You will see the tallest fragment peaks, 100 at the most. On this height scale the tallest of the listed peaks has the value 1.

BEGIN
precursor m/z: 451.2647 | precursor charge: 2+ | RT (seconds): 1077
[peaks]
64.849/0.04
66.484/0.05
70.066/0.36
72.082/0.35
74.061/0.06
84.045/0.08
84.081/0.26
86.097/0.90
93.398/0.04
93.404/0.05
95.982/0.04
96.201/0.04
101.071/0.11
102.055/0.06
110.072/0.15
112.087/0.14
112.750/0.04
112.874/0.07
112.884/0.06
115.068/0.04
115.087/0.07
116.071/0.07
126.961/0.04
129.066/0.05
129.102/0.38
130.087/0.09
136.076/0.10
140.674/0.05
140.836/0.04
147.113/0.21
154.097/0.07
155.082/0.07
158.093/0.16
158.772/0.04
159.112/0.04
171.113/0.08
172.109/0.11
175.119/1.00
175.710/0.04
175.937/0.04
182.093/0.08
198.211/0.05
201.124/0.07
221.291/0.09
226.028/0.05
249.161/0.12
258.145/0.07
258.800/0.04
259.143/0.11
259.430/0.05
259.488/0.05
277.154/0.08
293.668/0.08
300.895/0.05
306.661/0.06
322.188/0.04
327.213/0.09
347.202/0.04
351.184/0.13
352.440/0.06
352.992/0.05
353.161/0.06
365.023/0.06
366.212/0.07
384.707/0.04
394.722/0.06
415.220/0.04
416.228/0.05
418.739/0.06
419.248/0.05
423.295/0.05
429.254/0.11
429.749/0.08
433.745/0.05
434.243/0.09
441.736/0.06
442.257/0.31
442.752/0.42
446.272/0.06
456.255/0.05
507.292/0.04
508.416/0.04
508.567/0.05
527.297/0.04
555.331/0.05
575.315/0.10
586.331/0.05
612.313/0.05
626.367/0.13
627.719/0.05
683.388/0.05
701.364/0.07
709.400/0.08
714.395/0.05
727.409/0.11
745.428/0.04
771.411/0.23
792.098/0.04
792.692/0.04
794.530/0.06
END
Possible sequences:
#1 IGREVATR (0.99)
Monoisotopic mass: 900.5141 Da; Bond coverage: 7 of 7; Protein: D-3-phosphoglycerate dehydrogenase (PHGDH, O43175); Protein positions: 156-163; Measured neutral mass: 900.515 Da; Residues whose order the peaks leave open: none
Interpreted peaks:
V immonium: 72.082
T immonium: 74.061
E-18 immonium: 84.045
L/I immonium: 86.097
E immonium: 102.055
R-17 immonium: 112.087
y1-17: 158.093
b2: 171.113
y1: 175.119
y2-17: 259.143
b3: 327.213
y3: 347.202
y6^2: 366.212
y7^2: 394.722
precursor-18^2: 442.257
precursor-17^2: 442.752
y4: 446.272
b4: 456.255
b5: 555.331
y5: 575.315
b6: 626.367
b7-18: 709.400
y6-17: 714.395
b7: 727.409
y7-17: 771.411

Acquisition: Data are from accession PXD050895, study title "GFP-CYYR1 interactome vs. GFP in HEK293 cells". The sample was sourced from Homo sapiens. Recorded for this sample: strain: HEK293; material: cell lysate; extract: GFP-Trap affinity pull-down. The digest was prepared with trypsin. MS2 spectra: HCD, acquired on Q Exactive HF-X.